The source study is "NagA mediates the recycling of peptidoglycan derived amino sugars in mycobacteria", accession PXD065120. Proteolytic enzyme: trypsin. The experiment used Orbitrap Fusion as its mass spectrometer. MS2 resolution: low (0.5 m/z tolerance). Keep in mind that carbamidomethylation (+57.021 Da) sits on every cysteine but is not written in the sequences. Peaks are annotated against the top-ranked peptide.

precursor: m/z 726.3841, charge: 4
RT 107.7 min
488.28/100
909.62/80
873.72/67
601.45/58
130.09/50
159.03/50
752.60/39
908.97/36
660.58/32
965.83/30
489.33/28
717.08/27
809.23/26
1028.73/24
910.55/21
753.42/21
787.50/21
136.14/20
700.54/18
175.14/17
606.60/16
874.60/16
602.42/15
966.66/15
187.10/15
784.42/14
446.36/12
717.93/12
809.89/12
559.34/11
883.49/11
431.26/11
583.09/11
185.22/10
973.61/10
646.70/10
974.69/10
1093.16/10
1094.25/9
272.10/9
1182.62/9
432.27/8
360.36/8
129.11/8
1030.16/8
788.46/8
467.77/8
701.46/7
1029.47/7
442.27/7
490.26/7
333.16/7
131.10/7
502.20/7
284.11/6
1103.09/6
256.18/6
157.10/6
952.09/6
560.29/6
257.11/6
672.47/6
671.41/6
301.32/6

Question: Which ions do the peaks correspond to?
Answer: 175.14 = y1, 360.36 = y3, 431.26 = y4, 488.28 = y5, 601.45 = y6, 301.32 = y6^2, 787.50 = y8, 973.61 = y9, 256.18 = b2, 784.42 = b6, 883.49 = b7, 442.27 = b7^2, 1182.62 = b10, 660.58 = b11^2, 717.08 = b12^2, 752.60 = b13^2, 809.23 = b14^2, 873.72 = b15^2, 908.97 = b16^2, 606.60 = b16^3, 965.83 = b17^2, 157.10 = y1-18, 272.10 = y2-17, 1093.16 = b19-18^2, 700.54 = y7 or y13^2, 159.03 = imm W, 489.33 = y5 13C, 602.42 = y6 13C, 788.46 = y8 13C

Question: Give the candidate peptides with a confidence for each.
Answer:
#1 VREHFDVPAMHLALEAIWSVLGAANR (prob. 0.99)

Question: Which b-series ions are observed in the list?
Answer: b2, b6, b7, b10, b11, b12, b13, b14, b15, b16 and b17.

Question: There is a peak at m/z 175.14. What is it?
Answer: You are looking at y1 at m/z 175.14, which corresponds to the last residue (R), charge 1+.